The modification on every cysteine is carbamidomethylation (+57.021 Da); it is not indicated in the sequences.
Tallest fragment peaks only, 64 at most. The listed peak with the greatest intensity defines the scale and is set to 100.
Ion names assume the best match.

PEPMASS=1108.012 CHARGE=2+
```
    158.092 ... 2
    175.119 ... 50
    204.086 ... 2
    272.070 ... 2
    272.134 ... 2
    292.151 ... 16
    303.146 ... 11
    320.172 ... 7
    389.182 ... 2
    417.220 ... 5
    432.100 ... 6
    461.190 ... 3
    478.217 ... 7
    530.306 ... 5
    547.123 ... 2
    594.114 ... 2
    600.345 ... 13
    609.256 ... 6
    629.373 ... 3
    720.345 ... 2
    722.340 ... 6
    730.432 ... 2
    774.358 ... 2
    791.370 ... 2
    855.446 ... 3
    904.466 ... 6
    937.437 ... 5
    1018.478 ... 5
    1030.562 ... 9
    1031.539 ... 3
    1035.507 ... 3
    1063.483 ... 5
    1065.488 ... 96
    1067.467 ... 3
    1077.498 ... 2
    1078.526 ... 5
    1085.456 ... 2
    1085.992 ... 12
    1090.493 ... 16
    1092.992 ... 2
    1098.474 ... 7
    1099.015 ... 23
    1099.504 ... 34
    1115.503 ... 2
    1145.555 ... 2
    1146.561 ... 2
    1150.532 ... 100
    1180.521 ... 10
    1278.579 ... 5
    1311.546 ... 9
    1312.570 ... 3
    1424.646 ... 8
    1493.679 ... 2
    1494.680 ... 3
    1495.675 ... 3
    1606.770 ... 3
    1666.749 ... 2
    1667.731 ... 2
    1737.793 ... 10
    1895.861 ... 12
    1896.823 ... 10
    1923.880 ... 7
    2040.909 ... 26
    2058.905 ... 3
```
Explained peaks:
- y1, 175.119
- y10, 1063.483
- b2, 320.172
- b7, 720.345
- b8, 791.370
- b9, 904.466
- b10, 1035.507
- b11, 1150.532
- b13, 1278.579
- b15, 1493.679
- b16, 1606.770
- b17, 1737.793
- b19, 1923.880
- y1-NH3, 158.092
- y2-H2O, 272.134
- b2-NH3, 303.146
- b8-NH3, 774.358
- b10-NH3, 1018.478
- b15 iso1, 1494.680
- b15 iso2, 1495.675
Leading candidate: YRGTAGNALMDGASQLMGEN[+0.9840]R selected as M+2
Confidence: 90%
Cleavages seen: 12 of 20 | Protein: Fibrinogen beta chain (FGB, P02675) | Position in protein: 375-395 | Species: Homo sapiens

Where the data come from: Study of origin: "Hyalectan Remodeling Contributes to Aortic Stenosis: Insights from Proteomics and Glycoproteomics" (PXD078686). In terms of species, the sample is from Homo sapiens. Sample conditions: material: aortic valve leaflet; extract: 4 M guanidine hydrochloride extract (core matrisome), deglycosylated. Cleaved with trypsin. Spectra were recorded on Q Exactive HF using HCD fragmentation.